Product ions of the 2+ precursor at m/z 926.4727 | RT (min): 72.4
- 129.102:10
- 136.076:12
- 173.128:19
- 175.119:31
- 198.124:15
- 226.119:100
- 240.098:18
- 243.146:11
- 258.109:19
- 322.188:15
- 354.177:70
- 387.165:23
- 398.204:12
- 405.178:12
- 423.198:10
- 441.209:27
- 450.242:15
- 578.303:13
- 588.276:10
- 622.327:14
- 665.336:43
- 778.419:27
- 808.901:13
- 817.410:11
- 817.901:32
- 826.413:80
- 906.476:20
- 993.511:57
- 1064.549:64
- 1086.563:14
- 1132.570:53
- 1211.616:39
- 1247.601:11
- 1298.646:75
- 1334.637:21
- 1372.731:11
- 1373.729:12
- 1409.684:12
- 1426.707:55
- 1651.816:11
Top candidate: SLPQQSFASQLSQQFR
Chance of being right: 99%
Runners-up: nothing close
Modifications: none
Molecular formula: C81H126N24O26
Theoretical neutral mass: 1850.9275 Da
Error: +1.8 ppm
Protein match: Methyl-accepting chemotaxis protein (MXAN_6027, Q1CZL1)
Location: 2-17
Order not fixed by the main ion series: S1-L2, P3-Q4
Peaks accounted for:
- 129.102:10 unassigned
- 136.076:12 unassigned
- 173.128:19 a2
- 175.119:31 y1
- 198.124:15 int. PQ-CO
- 226.119:100 int. PQ
- 240.098:18 unassigned
- 243.146:11 unassigned
- 258.109:19 unassigned
- 322.188:15 y2
- 354.177:70 int. PQQ
- 387.165:23 unassigned
- 398.204:12 unassigned
- 405.178:12 unassigned
- 423.198:10 unassigned
- 441.209:27 int. PQQS
- 450.242:15 y3
- 578.303:13 y4
- 588.276:10 int. PQQSF
- 622.327:14 unassigned
- 665.336:43 y5
- 778.419:27 y6
- 808.901:13 unassigned
- 817.410:11 y14-H2O^2
- 817.901:32 y14-NH3^2
- 826.413:80 y14^2
- 906.476:20 y7
- 993.511:57 y8
- 1064.549:64 y9
- 1086.563:14 unassigned
- 1132.570:53 unassigned
- 1211.616:39 y10
- 1247.601:11 unassigned
- 1298.646:75 y11
- 1334.637:21 unassigned
- 1372.731:11 unassigned
- 1373.729:12 unassigned
- 1409.684:12 y12-NH3
- 1426.707:55 y12
- 1651.816:11 y14
Probable second peptide in the scan: EQFLSDPNALDATFQR (2+), giving b2 258.11, b3 405.18, y5 622.33, y10 1132.57, y11 1247.60, y12 1334.64

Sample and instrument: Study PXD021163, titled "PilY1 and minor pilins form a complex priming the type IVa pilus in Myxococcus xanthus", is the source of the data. Organism: Myxococcus xanthus DK 1622. Proteins were subjected to digestion with trypsin. Measured on Q Exactive.